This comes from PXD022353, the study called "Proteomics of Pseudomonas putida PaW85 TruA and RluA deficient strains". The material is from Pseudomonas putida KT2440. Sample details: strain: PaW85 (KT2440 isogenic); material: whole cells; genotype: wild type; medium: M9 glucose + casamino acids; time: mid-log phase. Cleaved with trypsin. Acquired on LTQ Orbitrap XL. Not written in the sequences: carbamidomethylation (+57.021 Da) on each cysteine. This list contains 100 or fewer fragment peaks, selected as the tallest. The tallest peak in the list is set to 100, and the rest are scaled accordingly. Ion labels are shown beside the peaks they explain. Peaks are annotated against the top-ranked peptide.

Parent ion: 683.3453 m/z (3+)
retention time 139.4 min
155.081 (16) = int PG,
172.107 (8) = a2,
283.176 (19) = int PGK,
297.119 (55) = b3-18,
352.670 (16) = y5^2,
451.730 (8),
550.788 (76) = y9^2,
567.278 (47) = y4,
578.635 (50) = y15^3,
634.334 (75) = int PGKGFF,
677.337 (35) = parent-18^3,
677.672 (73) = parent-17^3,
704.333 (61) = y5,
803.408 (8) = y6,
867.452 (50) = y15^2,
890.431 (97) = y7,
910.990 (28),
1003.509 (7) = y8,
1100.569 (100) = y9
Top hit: QADPGKGFFPLSVHYQEK
Probability correct: 90%
Modified residues: none; Elemental formula: C95H138N24O27; Calculated monoisotopic mass: 2047.0163 Da; Bond coverage: 7 of 17; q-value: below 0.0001; Species: Pseudomonas putida; Residues the ladder does not order: Q1-D3, P4-F9, Y15-K18